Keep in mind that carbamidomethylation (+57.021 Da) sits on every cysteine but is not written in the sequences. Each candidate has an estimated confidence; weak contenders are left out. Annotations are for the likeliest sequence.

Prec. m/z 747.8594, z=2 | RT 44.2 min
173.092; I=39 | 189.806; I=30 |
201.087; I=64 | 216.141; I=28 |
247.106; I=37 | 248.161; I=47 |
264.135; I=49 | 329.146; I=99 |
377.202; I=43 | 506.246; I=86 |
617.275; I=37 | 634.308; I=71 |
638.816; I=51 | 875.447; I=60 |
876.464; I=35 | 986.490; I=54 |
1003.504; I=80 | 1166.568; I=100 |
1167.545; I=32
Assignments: 248.161 (y2), 377.202 (y3), 506.246 (y4), 634.308 (y5), 875.447 (y7), 1003.504 (y8), 1166.568 (y9), 201.087 (b2), 329.146 (b3), 617.275 (y5-NH3), 638.816 (y10-H2O++), 173.092 (a2)
Best match: AEQYQQLQEETK
Probability correct: 99%
Molecular formula: C63H99N17O25; Monoisotopic mass: 1493.6998 Da; Mass error: +3.0 ppm; Share of listed intensity explained: 75%; Bond coverage: 8 of 11; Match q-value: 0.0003; Protein: JmjC domain-containing protein (RvY_10526-1, A0A1D1VFG1); Precursor neutral mass: 1493.704 Da; Stretches of unproven order: A1-E2, Q6-L7, T11-K12

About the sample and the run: Species listed for the study: Ramazzottius varieornatus and Hypsibius exemplaris. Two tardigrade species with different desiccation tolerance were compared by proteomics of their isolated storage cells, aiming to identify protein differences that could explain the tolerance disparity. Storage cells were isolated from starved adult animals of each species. The sample: material: storage cells; treatment: starved 48 h. Protease used: trypsin. MS instrument: Orbitrap Exploris 480 | fragmentation: HCD.